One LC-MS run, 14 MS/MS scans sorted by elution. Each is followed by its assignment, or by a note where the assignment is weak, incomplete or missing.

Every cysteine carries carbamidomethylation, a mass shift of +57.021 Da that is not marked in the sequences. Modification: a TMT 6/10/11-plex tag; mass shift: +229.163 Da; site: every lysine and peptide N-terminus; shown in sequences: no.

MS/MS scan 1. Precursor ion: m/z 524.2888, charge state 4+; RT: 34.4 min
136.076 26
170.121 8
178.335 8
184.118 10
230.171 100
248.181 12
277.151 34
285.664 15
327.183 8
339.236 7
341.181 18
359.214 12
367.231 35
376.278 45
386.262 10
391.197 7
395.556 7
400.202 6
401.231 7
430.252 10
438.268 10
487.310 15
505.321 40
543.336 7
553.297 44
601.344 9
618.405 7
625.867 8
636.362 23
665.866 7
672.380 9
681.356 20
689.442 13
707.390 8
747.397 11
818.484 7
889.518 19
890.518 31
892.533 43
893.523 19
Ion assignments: y1 (376.278), y2 (505.321), y3 (636.362), y6++ (625.867), y7++ (707.390), b1 (367.231), b1++ (184.118), b2 (438.268), b3 (553.297), b3++ (277.151), b4 (681.356), b4++ (341.181), b6++ (601.344), b6+++ (401.231), b7++ (665.866), y2-H2O (487.310), y4-NH3 (747.397), a1 (339.236), immonium Y (136.076), tag ion (230.171)
Best candidate: HADQYKEQMEK
Chance of being right: 99%
Next best: none found
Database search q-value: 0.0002
Organism: Homo sapiens

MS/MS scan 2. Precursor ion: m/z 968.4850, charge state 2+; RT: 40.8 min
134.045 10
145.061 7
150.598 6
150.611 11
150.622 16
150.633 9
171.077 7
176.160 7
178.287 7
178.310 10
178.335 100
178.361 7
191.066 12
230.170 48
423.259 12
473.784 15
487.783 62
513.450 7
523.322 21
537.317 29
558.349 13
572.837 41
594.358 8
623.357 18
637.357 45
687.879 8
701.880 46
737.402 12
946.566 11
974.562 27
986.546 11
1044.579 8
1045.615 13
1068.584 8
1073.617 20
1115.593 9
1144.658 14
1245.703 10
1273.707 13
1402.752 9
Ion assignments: y1 (134.045), y2 (191.066), b4 (974.562), b5 (1073.617), b6 (1144.658), b7 (1273.707), b7++ (637.357), b8 (1402.752), b8++ (701.880), b9++ (737.402), a4 (946.566), tag ion (230.170)
Best candidate: EKEEVAEEAQSGGD
Chance of being right: 99%
Next best: none found
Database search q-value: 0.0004
Organism: Homo sapiens

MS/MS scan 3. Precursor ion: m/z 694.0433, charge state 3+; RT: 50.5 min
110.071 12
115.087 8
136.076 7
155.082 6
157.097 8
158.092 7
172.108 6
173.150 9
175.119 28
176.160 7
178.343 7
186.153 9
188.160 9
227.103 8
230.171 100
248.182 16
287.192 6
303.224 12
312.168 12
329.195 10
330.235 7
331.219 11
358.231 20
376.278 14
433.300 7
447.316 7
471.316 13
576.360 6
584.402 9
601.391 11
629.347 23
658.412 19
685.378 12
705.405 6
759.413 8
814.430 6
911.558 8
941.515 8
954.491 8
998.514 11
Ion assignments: y1 (175.119), y3 (329.195), y7 (814.430), y9 (998.514), b1 (331.219), b5 (685.378), y1-NH3 (158.092), y3-NH3 (312.168), a1 (303.224), tag ion (230.171)
Best candidate: TPEAGLAGRPSPWTTPGR
Chance of being right: 90%
Next best: none found
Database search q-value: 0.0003
Organism: Homo sapiens

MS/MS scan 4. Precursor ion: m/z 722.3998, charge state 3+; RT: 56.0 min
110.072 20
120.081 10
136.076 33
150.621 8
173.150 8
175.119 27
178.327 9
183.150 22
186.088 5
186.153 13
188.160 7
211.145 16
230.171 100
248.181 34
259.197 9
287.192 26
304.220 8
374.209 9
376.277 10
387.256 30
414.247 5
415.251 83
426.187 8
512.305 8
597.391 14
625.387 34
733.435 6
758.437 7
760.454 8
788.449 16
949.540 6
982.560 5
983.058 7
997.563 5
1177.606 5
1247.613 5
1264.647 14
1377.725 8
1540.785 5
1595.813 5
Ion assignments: y1 (175.119), y7 (1177.606), y8 (1264.647), y9 (1377.725), y10 (1540.785), b1 (287.192), b2 (415.251), b3 (512.305), b4 (625.387), b5 (788.449), y4-NH3 (758.437), y8-NH3 (1247.613), a1 (259.197), a2 (387.256), a4 (597.391), a5 (760.454), int(PL-CO) (183.150), int(PL) (211.145), int(PLY) (374.209), immonium Y (136.076), tag ion (230.171)
Best candidate: GQPLYLSCELNKER
Chance of being right: 99%
Next best: none found
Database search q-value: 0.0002
Organism: Homo sapiens

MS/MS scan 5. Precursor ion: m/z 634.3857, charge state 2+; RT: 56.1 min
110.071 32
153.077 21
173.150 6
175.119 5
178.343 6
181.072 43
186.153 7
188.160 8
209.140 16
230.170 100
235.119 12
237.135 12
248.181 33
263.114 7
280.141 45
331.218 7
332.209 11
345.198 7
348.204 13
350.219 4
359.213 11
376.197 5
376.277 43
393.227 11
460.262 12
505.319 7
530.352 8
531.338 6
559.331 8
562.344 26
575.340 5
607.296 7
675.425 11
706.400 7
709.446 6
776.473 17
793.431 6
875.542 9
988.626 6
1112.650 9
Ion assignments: y1 (376.277), y4 (709.446), b1 (359.213), b2 (460.262), b3 (559.331), b4 (706.400), b5 (793.431), a1 (331.218), a3 (531.338), tag ion (230.170)
Best candidate: ETVFSVK
Chance of being right: 99%
Next best: none found
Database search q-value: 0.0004
Organism: Homo sapiens

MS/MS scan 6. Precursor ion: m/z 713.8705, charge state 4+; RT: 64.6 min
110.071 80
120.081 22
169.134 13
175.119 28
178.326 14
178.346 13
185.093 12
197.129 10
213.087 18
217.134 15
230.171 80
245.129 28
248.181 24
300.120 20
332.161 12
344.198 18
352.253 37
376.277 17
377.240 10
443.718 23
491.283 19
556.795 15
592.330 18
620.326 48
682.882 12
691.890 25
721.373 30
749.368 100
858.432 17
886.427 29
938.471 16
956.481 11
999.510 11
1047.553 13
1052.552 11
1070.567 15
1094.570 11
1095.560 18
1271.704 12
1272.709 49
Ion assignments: y1 (175.119), y11++ (556.795), y20++ (1052.552), b1 (377.240), b2 (491.283), b3 (620.326), b4 (749.368), b5 (886.427), b5++ (443.718), b6 (999.510), y11-H2O (1094.570), y11-NH3 (1095.560), a3 (592.330), a4 (721.373), a5 (858.432), int(VP-CO) (169.134), int(SP) (185.093), int(VP) (197.129), int(PD) (213.087), int(PF-CO) (217.134), int(PF) (245.129), int(PDS) (300.120), int(SPF) (332.161), int(PFV) (344.198), immonium H (110.071), immonium F (120.081), tag ion (230.171)
Best candidate: FNEEHIPDSPFVVPVASPSGDARR
Chance of being right: 90%
Next best: none found
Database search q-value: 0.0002
Organism: Homo sapiens

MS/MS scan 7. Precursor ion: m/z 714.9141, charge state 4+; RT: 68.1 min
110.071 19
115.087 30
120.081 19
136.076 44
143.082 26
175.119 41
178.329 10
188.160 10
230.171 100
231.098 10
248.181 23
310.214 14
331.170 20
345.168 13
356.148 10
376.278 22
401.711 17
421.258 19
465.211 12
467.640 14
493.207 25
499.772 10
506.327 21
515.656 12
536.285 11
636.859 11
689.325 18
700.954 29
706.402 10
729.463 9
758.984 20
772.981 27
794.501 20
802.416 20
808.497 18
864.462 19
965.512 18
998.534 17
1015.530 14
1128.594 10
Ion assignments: y1 (175.119), y3 (421.258), y4 (536.285), y8 (864.462), y9 (965.512), b6++ (700.954), b6+++ (467.640), b7++ (729.463), b8++ (772.981), b8+++ (515.656), b9++ (808.497), immonium F (120.081), immonium Y (136.076), tag ion (230.171)
Best candidate: KMKPLDGSALYTGSALDFVR
Chance of being right: 90%
Next best: none found
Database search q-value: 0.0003
Organism: Homo sapiens

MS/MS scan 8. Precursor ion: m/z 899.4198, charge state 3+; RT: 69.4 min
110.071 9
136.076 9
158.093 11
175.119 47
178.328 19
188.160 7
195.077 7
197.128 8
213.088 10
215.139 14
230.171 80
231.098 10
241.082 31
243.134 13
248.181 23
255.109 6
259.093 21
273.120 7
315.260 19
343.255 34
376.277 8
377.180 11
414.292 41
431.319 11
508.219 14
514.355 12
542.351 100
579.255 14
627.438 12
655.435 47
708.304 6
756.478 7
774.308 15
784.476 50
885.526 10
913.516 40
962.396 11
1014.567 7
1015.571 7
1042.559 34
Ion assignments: y1 (175.119), y3 (377.180), y4 (508.219), y5 (579.255), y6 (708.304), b1 (343.255), b2 (414.292), b3 (542.351), b4 (655.435), b5 (784.476), b6 (913.516), b7 (1042.559), y1-NH3 (158.093), y2-NH3 (273.120), y9-CH4SO (962.396), a1 (315.260), a3 (514.355), a4 (627.438), a5 (756.478), a6 (885.526), a7 (1014.567), int(LE-CO) (215.139), int(EE-CO) (231.098), int(EE-H2O) (241.082), int(LE) (243.134), int(EE) (259.093), tag ion (230.171), a7 iso1 (1015.571)
Best candidate: IAQLEEELEEEQGNM(ox)EAMSDR
Chance of being right: 90%
Next best: none found
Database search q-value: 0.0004
Organism: Homo sapiens

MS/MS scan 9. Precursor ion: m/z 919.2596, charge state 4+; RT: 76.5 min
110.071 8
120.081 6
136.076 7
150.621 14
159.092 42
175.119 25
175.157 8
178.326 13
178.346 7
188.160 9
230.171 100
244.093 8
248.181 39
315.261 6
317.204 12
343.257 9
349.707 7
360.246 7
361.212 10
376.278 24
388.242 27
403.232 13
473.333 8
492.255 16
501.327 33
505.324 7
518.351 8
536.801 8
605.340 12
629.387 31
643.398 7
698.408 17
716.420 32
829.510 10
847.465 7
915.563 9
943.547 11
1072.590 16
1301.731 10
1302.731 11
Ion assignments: y1 (175.119), y3 (403.232), y9 (1301.731), b1 (317.204), b2 (388.242), b3 (501.327), b4 (629.387), b5 (716.420), b6 (829.510), b7 (943.547), b8 (1072.590), b5-H2O (698.408), a2 (360.246), a3 (473.333), int(NE) (244.093), int(DGKL) (643.398), immonium W (159.092), tag ion (230.171), y9 iso1 (1302.731)
Best candidate: SALQSINEWAAQTTDGKLPEVTKDVER
Chance of being right: 90%
Next best: none found
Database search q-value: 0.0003
Organism: Homo sapiens

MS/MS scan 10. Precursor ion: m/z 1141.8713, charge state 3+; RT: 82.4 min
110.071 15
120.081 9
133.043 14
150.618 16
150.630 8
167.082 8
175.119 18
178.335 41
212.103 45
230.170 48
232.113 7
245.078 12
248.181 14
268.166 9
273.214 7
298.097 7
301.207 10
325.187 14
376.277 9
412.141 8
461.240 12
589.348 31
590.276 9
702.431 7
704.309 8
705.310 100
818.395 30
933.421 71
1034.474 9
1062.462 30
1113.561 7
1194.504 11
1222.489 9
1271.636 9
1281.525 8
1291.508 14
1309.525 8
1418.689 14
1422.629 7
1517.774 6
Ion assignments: y1 (175.119), y5 (589.348), y6 (702.431), y9 (1113.561), y11 (1271.636), y12 (1418.689), y13 (1517.774), b1 (301.207), b2 (461.240), b3 (590.276), b4 (705.310), b5 (818.395), b6 (933.421), b7 (1062.462), b8 (1222.489), b9 (1309.525), b10 (1422.629), b9-H2O (1291.508), a1 (273.214), a7 (1034.474), a8 (1194.504), a9 (1281.525), int(PN) (212.103), int(ED) (245.078), int(LPG) (268.166), int(CH) (298.097), int(LPN) (325.187), int(CHN) (412.141), immonium H (110.071), immonium F (120.081), immonium C(cam) (133.043), tag ion (230.170)
Best candidate: ACEDIDECSLPNICVFGTCHNLPGLFR
Chance of being right: 99%
Next best: none found
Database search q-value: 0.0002
Organism: Homo sapiens

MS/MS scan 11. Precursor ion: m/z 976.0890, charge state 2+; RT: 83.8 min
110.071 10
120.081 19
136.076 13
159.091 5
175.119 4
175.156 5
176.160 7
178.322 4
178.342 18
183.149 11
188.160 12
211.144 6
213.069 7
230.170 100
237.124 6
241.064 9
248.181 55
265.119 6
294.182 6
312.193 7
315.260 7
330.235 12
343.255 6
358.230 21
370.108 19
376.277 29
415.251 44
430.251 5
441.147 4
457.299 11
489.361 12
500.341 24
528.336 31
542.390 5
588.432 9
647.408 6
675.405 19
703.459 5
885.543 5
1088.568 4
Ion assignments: y1 (376.277), y2 (489.361), y3 (588.432), y4 (703.459), b1 (358.230), b2 (415.251), b3 (528.336), b4 (675.405), b6 (885.543), a1 (330.235), a3 (500.341), a4 (647.408), int(PI-CO) (183.149), int(PI) (211.144), int(TY-CO) (237.124), int(TY) (265.119), int(PIT-H2O) (294.182), int(PIT) (312.193), immonium F (120.081), immonium Y (136.076), tag ion (230.170)
Best candidate: QGIFPITYVDVIK
Chance of being right: 99%
Next best: none found
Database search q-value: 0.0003
Organism: Homo sapiens

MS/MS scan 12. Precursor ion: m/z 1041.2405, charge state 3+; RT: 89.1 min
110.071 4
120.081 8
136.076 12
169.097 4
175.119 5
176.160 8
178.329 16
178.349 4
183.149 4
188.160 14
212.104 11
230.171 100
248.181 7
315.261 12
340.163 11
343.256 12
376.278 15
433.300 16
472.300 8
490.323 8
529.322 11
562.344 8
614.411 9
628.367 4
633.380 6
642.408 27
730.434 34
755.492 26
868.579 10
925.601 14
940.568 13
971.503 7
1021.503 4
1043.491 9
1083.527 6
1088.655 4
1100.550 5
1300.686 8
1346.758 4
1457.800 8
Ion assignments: y1 (376.278), y2 (433.300), y3 (562.344), y4 (633.380), y5 (730.434), y7 (940.568), b1 (343.256), b2 (472.300), b3 (529.322), b4 (642.408), b5 (755.492), b6 (868.579), b7 (925.601), b8 (1088.655), b11 (1346.758), a1 (315.261), a4 (614.411), int(PA) (169.097), int(PN) (212.104), int(PNQ) (340.163), immonium F (120.081), immonium Y (136.076), tag ion (230.171)
Best candidate: LEGLLLGYGSNVSPNQYFPLPAEGK
Chance of being right: 99%
Next best: none found
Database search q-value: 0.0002
Organism: Homo sapiens

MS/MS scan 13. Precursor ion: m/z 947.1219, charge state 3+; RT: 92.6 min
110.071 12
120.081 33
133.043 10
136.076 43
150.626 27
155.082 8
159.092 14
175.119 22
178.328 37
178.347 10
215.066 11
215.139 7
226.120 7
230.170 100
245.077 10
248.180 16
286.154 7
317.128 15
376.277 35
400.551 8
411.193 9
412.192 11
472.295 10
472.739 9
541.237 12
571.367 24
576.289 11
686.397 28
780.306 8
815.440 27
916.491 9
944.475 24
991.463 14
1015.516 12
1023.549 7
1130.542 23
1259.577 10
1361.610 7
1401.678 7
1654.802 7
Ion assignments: y1 (175.119), y4 (576.289), y8 (991.463), b2 (472.295), b3 (571.367), b4 (686.397), b5 (815.440), b6 (944.475), b7 (1015.516), b8 (1130.542), b9 (1259.577), y2-NH3 (286.154), immonium Y (136.076), immonium W (159.092), tag ion (230.170)
Best candidate: ELVDEEADEAYELLSQAESWQR
Chance of being right: 99%
Next best: none found
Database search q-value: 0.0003
Organism: Homo sapiens

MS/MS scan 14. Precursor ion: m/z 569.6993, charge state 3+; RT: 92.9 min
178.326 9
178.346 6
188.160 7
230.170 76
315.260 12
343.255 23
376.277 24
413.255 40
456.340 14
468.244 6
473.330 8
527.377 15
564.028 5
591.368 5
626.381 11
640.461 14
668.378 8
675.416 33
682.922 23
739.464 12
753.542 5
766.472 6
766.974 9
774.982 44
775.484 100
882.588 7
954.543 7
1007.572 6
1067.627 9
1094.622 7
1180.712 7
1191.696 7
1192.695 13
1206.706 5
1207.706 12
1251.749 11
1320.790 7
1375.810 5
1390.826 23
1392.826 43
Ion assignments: y1 (376.277), y6 (1251.749), y6++ (626.381), y7++ (682.922), b1 (343.255), b2 (456.340), a1 (315.260), precursor-NH3+++ (564.028), tag ion (230.170)
Best candidate: LIKDFQQK
Chance of being right: 55%
Next best: LLPRRHLSEK (10%)
The evidence is split between these peptides.

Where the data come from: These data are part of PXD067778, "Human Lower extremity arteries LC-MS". Sample species: Homo sapiens. The study screens proteins in lower extremity arteries from patients with type 2 diabetes and from non-diabetic controls to find therapeutic targets for diabetic vascular complications. Three diabetic and three control artery samples, obtained at amputation, were labelled with a 6-plex TMT and measured together in repeated injections. Conditions of this sample: material: lower extremity artery. Digestion of the proteins employed trypsin. Instrument used: TripleTOF 5600. Fragmentation used: HCD.